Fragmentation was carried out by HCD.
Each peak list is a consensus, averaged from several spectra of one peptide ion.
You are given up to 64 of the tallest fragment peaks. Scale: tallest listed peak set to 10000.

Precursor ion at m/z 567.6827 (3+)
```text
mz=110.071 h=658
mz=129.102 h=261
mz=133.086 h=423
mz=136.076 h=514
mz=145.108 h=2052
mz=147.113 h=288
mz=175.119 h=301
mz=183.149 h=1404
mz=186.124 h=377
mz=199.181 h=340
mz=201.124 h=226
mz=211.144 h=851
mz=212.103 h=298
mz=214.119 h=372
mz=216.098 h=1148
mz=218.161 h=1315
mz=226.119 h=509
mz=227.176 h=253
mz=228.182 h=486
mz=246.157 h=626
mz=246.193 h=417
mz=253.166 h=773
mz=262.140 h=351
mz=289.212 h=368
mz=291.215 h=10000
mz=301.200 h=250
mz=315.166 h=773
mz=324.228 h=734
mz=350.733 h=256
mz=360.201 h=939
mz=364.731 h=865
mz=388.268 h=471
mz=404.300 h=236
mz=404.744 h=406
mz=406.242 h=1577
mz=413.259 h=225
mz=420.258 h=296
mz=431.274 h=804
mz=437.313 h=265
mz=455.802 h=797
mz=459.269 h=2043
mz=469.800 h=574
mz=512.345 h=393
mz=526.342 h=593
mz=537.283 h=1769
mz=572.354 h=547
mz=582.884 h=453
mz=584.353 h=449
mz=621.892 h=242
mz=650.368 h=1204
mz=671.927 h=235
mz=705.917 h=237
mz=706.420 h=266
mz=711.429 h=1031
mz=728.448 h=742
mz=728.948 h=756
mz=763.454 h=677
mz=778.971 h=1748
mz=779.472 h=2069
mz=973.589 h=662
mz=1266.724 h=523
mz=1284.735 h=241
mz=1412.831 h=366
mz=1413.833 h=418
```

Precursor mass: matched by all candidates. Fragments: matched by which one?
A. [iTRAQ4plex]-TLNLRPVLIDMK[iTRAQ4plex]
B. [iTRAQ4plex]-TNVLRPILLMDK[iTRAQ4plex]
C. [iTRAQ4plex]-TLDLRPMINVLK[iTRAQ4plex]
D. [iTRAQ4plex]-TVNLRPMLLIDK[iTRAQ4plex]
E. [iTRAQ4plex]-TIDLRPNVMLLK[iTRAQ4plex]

Best fit: B
Matched b and y ions per candidate: 12 for A, 18 for B, 7 for C, 11 for D and 7 for E.

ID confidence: 0.99
Peak labels: intact tag (145.108), internal PI-CO (183.149), internal NV-CO (186.124), internal IL-CO (199.181), internal PI (211.144), internal NV (214.119), a(1) (218.161), internal IL (227.176), b(1) (246.157), y(1) (291.215), internal PIL (324.228), b(2) (360.201), b(5)(2+) (364.731), b(6)-NH3(2+) (404.744), y(2) (406.242), b(6)(2+) (413.259), a(3) (431.274), internal PILL (437.313), b(3) (459.269), b(7)(2+) (469.800), b(8)(2+) (526.342), y(3) (537.283), b(4) (572.354), b(9)(2+) (582.884), y(9)(2+) (621.892), y(4) (650.368), b(11)(2+) (705.917), b(11)(2+) isotope (706.420), b(5)-NH3 (711.429), b(5) (728.448), y(5) (763.454), y(7) (973.589)